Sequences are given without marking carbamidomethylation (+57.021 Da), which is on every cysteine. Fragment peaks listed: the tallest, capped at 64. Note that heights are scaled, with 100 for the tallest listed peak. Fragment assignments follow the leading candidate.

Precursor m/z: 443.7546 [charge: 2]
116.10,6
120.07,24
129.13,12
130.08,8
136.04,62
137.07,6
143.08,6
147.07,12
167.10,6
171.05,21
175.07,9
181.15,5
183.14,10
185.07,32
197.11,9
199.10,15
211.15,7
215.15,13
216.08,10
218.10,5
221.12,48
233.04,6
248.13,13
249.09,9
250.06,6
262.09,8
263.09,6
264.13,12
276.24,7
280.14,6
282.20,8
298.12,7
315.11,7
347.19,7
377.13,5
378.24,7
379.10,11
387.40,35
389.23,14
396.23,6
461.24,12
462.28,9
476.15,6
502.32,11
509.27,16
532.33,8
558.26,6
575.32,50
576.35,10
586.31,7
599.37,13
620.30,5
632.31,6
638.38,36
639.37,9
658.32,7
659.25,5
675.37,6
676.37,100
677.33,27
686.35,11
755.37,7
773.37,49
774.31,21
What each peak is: [(185.07, "y1+"), (298.12, "y2+"), (461.24, "y3+"), (575.32, "y4+"), (676.37, "y5+"), (773.37, "y6+"), (387.40, "y6++"), (211.15, "b2+"), (167.10, "y1-H2O+"), (280.14, "y2-H2O+"), (558.26, "y4-NH3+"), (658.32, "y5-H2O+"), (755.37, "y6-H2O+"), (183.14, "a2+"), (136.04, "Y immonium"), (576.35, "y4+ isotope"), (677.33, "y5+ isotope"), (774.31, "y6+ isotope")]
Call: IPTNYLR(+10)
Assignment confidence: confident, 99%
PTMs: a heavy SILAC label on R7 | Calculated monoisotopic mass: 885.4948 Da | Mass error: -0.1 ppm | Matched intensity: 48% | Cleavages seen: 6 of 6 | Protein match: Polyribonucleotide nucleotidyltransferase 1, mitochondrial (PNPT1, Q8TCS8) | Position in protein: 112-118 | Organism: Homo sapiens

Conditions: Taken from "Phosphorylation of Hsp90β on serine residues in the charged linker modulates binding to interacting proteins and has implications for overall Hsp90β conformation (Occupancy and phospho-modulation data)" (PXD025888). Sampled organism(s): Homo sapiens. Measured on Orbitrap Fusion. Fragment m/z values are accurate only to about 0.5.